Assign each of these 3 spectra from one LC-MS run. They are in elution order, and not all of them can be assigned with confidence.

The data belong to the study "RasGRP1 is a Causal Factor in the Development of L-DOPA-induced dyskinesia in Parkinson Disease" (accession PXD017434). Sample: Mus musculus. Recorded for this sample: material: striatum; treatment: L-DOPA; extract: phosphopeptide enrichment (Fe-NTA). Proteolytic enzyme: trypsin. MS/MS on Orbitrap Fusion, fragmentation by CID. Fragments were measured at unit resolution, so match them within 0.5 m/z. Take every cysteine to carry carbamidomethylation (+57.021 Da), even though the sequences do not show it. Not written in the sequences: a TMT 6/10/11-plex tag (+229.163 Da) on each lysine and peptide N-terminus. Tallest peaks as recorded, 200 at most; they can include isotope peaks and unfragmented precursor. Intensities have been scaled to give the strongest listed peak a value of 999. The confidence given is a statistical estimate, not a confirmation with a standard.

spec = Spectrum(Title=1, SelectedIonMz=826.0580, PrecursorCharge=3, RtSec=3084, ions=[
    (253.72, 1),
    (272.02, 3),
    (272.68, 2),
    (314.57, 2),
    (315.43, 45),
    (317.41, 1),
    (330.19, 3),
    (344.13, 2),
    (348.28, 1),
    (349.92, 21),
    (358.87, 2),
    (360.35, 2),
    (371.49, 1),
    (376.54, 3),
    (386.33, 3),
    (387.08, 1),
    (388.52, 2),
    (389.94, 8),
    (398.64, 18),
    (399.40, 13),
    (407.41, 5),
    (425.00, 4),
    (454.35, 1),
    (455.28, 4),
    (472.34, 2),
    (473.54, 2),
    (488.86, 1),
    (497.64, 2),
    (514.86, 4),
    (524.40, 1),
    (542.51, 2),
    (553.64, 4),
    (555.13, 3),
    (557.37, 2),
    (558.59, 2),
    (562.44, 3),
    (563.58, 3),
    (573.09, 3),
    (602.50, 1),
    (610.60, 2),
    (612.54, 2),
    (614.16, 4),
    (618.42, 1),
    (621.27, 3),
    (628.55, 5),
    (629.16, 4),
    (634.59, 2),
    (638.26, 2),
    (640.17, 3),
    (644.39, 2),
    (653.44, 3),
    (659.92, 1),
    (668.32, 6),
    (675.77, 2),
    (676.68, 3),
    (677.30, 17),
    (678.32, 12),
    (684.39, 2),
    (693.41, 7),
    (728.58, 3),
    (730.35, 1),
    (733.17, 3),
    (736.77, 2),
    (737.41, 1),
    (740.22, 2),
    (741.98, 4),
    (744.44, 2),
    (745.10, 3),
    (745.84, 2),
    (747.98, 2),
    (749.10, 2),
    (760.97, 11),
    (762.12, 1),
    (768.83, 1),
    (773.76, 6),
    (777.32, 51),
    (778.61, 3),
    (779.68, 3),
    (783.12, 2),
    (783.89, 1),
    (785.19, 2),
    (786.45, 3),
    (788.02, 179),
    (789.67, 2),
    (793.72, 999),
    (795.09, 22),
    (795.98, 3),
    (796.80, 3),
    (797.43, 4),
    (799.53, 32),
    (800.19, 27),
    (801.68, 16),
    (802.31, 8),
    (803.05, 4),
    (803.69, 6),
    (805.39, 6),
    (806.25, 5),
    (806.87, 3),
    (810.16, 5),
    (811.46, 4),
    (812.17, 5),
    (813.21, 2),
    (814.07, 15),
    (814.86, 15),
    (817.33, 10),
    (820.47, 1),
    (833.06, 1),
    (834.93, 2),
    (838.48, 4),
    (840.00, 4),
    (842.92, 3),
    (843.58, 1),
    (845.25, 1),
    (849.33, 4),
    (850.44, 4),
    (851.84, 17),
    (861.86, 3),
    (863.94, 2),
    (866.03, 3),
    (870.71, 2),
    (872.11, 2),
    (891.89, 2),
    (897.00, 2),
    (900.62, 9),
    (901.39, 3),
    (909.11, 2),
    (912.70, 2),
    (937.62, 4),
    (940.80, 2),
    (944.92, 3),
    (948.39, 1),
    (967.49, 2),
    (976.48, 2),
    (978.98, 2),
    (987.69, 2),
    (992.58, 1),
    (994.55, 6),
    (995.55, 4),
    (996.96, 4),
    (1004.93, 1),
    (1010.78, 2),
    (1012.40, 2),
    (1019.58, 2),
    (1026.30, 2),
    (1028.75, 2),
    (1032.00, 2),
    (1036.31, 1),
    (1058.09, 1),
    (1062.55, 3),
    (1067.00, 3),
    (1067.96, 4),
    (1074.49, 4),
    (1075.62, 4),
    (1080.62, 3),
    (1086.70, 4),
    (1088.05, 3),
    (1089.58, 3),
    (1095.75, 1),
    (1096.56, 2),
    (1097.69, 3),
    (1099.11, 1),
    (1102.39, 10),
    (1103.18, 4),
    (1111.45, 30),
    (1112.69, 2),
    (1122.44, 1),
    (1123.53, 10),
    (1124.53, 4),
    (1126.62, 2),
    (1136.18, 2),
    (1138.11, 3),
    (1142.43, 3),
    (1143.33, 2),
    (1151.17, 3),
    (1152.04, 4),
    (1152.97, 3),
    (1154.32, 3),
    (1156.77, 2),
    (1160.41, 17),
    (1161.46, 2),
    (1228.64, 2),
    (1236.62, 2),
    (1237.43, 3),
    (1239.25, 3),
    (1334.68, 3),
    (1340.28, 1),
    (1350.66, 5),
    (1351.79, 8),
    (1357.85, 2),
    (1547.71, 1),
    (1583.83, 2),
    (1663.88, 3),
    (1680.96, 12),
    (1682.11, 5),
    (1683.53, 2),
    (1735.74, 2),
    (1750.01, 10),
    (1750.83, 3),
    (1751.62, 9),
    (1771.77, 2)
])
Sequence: SASSDTSEELNSQDS[Phospho]PKR
How sure: weak
Matched peaks:
ion	m/z
y3++ +PKR	315.43
y4-H3PO4++	349.92
precursor-H3PO4+++	793.72

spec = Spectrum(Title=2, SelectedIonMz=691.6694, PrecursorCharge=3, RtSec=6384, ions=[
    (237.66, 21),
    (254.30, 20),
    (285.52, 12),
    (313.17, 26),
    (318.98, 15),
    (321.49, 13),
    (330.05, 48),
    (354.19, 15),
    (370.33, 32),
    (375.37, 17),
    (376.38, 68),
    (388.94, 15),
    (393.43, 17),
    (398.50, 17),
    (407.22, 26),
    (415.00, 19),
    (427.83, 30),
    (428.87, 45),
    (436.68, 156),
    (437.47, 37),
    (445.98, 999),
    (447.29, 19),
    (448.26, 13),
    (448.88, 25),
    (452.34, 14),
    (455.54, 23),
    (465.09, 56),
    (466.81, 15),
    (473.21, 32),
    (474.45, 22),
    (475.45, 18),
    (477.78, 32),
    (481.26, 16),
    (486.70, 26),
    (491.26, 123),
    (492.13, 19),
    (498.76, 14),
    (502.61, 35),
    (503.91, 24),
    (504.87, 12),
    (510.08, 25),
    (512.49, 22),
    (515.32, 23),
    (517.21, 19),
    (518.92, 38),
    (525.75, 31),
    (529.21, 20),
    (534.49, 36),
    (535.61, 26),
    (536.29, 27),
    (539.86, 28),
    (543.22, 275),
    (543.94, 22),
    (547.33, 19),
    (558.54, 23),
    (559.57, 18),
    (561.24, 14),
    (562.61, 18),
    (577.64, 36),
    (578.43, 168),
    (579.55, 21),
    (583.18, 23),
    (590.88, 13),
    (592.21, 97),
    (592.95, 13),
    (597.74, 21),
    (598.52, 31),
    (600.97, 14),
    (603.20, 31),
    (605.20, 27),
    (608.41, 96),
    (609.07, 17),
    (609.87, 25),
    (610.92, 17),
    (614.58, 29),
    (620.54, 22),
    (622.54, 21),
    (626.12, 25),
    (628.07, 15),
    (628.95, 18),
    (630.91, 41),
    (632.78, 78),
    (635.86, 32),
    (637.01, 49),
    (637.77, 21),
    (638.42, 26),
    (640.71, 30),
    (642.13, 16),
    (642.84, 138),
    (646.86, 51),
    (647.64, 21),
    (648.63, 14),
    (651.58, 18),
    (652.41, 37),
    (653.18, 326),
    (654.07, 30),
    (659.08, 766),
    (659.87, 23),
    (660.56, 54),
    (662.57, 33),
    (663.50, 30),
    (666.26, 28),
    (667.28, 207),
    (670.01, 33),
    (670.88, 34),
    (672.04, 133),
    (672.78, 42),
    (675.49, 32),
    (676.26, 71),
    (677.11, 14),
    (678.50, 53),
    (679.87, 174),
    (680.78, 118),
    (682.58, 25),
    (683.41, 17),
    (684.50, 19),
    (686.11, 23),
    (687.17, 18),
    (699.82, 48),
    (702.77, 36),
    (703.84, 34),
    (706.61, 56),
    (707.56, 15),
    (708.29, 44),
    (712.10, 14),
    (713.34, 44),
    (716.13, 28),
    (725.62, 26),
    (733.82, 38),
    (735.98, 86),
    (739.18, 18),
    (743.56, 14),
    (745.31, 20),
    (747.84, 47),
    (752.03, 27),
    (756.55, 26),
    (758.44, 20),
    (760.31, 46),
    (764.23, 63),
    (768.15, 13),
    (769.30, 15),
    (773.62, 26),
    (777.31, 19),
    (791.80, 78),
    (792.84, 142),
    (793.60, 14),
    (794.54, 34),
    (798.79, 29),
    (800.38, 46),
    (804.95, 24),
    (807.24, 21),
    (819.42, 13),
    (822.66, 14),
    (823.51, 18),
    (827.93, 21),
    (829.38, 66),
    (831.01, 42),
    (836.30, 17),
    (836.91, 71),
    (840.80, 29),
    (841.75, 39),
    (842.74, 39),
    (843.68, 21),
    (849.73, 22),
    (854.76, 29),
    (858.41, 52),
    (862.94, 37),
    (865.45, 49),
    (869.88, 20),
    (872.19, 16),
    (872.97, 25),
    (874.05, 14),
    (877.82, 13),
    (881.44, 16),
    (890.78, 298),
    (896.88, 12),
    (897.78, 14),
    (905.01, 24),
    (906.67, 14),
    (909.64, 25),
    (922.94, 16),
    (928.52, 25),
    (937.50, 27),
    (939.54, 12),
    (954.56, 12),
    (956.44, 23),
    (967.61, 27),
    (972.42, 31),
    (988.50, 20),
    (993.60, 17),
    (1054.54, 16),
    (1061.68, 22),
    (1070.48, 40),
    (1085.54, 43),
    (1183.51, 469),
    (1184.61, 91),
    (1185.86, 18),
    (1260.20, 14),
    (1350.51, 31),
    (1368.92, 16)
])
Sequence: LTS[Phospho]SCPDLPSQSDK
How sure: weak
Other possibilities: LTSS[Phospho]CPDLPSQSDK, very weak; LT[Phospho]SSCPDLPSQSDK, very weak
Source protein: Syntaxin-17 (Stx17, Q9D0I4)
Matched peaks for the leading candidate:
ion	m/z
y1 +K	376.38
y2 +D	491.26
y3 +S	578.43
y4 +Q	706.61
y6 +PS	890.78
y6++	445.98
y9++ +PDL	608.41
b5	858.41
b7 +PD	1070.48
b8 +L	1183.51
b8-H3PO4++	543.22
b9-H3PO4++ or b8++	592.21
precursor-H3PO4+++	659.08
y2 isotope	492.13
y3 isotope	579.55
y4 isotope	707.56
b8 isotope	1184.61

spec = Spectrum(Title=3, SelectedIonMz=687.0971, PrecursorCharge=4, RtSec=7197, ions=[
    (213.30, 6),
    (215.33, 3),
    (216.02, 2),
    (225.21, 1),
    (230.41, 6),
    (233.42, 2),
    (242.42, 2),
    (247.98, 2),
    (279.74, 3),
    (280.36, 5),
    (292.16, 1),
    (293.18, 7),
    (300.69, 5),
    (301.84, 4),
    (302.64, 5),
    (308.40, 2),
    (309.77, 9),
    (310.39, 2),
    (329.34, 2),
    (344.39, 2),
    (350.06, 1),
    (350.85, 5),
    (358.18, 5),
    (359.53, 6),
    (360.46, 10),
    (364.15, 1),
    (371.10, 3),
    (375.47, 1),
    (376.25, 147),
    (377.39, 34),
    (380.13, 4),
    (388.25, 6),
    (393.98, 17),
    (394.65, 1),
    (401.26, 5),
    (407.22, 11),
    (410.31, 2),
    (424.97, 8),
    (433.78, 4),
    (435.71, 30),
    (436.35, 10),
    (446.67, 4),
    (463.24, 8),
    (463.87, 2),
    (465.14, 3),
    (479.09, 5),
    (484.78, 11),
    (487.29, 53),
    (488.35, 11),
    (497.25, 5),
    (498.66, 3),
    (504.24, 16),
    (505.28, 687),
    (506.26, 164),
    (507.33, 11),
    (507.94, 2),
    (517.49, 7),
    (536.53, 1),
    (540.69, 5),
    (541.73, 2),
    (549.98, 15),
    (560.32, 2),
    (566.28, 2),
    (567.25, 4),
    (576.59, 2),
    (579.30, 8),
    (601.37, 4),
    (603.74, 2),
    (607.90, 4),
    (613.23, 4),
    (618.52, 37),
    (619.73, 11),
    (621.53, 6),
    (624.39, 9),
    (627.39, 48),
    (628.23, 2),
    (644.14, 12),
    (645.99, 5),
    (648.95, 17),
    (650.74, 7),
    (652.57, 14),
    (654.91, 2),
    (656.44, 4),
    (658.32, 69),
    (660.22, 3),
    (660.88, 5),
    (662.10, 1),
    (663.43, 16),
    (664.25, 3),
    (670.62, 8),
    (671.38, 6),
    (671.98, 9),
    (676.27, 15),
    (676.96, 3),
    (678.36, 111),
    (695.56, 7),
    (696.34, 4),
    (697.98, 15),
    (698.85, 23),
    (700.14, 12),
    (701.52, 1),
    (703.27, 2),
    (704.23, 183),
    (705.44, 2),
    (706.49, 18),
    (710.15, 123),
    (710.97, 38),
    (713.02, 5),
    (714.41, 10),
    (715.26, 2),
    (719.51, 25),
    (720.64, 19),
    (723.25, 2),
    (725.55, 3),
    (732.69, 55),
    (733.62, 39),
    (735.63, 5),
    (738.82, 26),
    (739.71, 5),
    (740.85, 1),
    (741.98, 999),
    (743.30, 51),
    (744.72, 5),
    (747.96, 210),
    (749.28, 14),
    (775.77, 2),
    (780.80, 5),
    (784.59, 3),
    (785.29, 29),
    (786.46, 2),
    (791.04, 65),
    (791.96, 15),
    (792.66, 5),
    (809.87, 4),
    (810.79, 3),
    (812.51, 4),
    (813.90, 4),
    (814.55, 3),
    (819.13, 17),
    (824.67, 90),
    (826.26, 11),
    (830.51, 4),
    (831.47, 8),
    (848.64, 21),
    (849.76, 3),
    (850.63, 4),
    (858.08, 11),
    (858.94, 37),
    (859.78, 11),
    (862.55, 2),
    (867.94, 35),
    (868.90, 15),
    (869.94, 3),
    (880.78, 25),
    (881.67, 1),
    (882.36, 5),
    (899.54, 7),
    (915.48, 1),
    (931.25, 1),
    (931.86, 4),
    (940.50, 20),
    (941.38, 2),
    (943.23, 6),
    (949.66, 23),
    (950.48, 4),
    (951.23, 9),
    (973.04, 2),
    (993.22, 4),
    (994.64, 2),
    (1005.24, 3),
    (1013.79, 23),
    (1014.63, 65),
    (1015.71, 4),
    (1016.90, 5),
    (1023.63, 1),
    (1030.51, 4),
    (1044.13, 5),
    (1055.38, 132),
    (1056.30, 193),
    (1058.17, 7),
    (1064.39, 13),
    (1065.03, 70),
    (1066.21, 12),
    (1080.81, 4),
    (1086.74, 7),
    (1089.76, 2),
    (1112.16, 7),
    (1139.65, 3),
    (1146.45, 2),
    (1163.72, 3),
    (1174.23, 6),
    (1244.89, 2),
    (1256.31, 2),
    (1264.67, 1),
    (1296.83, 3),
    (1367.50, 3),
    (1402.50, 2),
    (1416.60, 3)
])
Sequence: TIKS[Phospho]PCDSGYSYETIEK
How sure: strong
Other possibilities: TIKSPCDS[Phospho]GYSYETIEK, very weak; T[Phospho]IKSPCDSGYSYETIEK, very weak
Source protein: Microtubule-associated protein 1B (Map1b, P14873)
Stretches of unproven order: T1-G9
Matched peaks for the leading candidate:
ion	m/z
y1 +K	376.25
y2 +E	505.28
y3 +I	618.52
y4 +T	719.51
y5 +E	848.64
b9++	743.30
b10++ +Y	824.67
b11++ +S	867.94
b12++ +Y	949.66
y2-H2O	487.29
b4-H3PO4++	435.71
b11-H2O++	858.94
b14-H2O++	1055.38
b14-NH3++	1056.30
y1 isotope	377.39
y2-H2O isotope	488.35
y2 isotope	506.26
y5 isotope	849.76